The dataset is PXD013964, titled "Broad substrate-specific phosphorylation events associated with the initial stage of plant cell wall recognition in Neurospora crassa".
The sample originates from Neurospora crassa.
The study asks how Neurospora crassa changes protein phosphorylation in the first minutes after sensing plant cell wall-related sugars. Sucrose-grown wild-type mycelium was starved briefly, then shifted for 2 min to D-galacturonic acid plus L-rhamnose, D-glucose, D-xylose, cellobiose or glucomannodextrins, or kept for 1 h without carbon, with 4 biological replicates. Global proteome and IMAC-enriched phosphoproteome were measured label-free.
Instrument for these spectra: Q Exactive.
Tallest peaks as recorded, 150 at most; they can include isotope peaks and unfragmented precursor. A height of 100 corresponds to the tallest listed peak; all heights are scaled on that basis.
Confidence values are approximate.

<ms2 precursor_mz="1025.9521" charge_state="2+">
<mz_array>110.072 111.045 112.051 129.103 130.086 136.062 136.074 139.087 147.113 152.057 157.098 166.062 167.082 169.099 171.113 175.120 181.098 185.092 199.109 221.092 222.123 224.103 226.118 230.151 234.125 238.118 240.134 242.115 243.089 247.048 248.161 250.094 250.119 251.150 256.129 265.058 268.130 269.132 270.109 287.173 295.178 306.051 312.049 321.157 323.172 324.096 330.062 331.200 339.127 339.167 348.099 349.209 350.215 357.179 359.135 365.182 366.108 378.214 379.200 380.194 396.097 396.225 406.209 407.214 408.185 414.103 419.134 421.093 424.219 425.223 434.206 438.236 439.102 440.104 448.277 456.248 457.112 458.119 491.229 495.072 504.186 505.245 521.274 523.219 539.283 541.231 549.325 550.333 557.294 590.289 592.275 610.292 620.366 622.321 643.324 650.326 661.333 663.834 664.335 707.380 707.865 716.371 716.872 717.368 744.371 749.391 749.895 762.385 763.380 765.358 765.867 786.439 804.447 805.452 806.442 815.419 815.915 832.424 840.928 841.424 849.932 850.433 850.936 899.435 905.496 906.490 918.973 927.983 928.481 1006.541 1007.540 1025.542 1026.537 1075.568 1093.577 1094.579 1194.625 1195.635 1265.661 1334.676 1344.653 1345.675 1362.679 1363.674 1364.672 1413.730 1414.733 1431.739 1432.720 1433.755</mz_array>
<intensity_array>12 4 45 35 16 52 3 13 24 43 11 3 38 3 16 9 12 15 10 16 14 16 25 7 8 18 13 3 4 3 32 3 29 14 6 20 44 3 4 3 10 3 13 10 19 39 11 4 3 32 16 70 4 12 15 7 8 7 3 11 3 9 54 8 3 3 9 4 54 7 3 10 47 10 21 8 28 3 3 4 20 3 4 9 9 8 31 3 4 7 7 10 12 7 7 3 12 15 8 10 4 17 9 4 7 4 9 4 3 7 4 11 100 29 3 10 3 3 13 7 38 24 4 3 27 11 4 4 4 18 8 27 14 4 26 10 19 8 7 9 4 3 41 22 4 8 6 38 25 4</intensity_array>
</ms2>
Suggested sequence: GVS(+79.97)PTPS(+79.97)ATSTTPSATVTTK (prob. 99%)
Calculated mass: 2049.8909 Da
Precursor error: -0.6 ppm
Matched intensity: 50%
Observed mass: 2049.890 Da
Peak annotations:
- a2, 129.10
- y1-NH3, 130.09
- b2-H2O, 139.09
- y1, 147.11
- b2, 157.10
- int. PS-H2O, 167.08
- int. PT-CO, 171.11
- int. PT-H2O, 181.10
- int. PS, 185.09
- int. PT, 199.11
- b3-H3PO4, 226.12
- y2-H2O, 230.15
- int. PSA-H2O, 238.12
- int. S(+79.97)P-H2O, 247.05
- y2, 248.16
- int. PSA, 256.13
- int. S(+79.97)P, 265.06
- b4-H3PO4, 323.17
- b3, 324.10
- y3-H2O, 331.20
- int. S(+79.97)PT-H2O, 348.10
- y3, 349.21
- y3 isotope, 350.22
- int. TPSA, 357.18
- int. S(+79.97)PT, 366.11
- b5-H3PO4, 424.22
- b5-H3PO4 isotope, 425.22
- y4, 448.28
- int. PSATV, 456.25
- b5-H2O, 504.19
- b6-H3PO4, 521.27
- y5, 549.33
- y5 isotope, 550.33
- int. PSATVT, 557.29
- y6, 620.37
- y15-H3PO4^2, 716.37
- y15-H3PO4^2 isotope, 716.87
- y15-H3PO4^2 2nd isotope, 717.37
- y15^2, 765.36
- y15^2 isotope, 765.87
- y8-H2O, 786.44
- y8, 804.45
- y8 isotope, 805.45
- y8 2nd isotope, 806.44
- y17-H3PO4^2, 815.42
- y17-H3PO4^2 isotope, 815.92
- y9, 905.50
- y9 isotope, 906.49
- y10, 1006.54
- y10 isotope, 1007.54
- y11-H2O, 1075.57
- y11, 1093.58
- y11 isotope, 1094.58
- y12, 1194.63
- y12 isotope, 1195.64
- y13, 1265.66
- y14-H3PO4, 1334.68
- y15-H3PO4, 1431.74
- y15-H3PO4 isotope, 1432.72